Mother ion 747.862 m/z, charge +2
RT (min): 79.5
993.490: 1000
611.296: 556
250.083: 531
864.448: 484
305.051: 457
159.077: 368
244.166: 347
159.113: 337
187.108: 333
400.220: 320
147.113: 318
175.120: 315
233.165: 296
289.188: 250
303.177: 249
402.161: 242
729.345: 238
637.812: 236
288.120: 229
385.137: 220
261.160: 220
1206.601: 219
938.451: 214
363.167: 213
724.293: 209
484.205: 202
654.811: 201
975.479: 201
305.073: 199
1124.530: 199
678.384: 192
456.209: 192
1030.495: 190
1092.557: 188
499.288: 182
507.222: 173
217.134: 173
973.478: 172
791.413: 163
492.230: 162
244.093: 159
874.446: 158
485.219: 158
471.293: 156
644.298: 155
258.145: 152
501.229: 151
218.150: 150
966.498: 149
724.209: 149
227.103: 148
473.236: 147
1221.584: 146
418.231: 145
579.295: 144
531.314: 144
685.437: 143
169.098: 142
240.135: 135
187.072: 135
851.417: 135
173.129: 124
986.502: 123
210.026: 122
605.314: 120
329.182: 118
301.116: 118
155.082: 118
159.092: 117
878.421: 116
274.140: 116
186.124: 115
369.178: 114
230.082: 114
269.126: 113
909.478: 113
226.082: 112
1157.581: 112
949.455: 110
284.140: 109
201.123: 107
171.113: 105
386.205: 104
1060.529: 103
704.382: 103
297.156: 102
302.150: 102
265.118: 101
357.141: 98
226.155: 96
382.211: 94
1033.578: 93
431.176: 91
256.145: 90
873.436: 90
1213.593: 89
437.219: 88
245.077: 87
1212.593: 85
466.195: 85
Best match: SVSPWM[Oxidation]SVLSEEK
P(correct): 0.99
Modifications: oxidation on M6; Formula: C65H103N15O23S; Calculated mass: 1493.7072 Da; Species: Mus musculus
Annotation: 147.11 (y1+), 159.09 (immonium W), 159.11 (a2+), 169.10 (b2-H2O+), 187.11 (b2+), 258.15 (y2-H2O+), 274.14 (b3+), 492.23 (y4+), 579.30 (y10-CH4SO++), 605.31 (y5+), 611.30 (y10++), 654.81 (y11++), 704.38 (y6+), 791.41 (y7+), 874.45 (y8-CH4SO+), 938.45 (y8+), 1060.53 (y9-CH4SO+), 1124.53 (y9+), 1157.58 (y10-CH4SO+), 1221.58 (y10+)

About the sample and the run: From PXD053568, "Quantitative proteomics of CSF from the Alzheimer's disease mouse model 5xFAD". The sample was sourced from Mus musculus. Enzyme used for proteolysis: trypsin. The peptide ions were fragmented by HCD; the mass spectrometer was Q Exactive HF.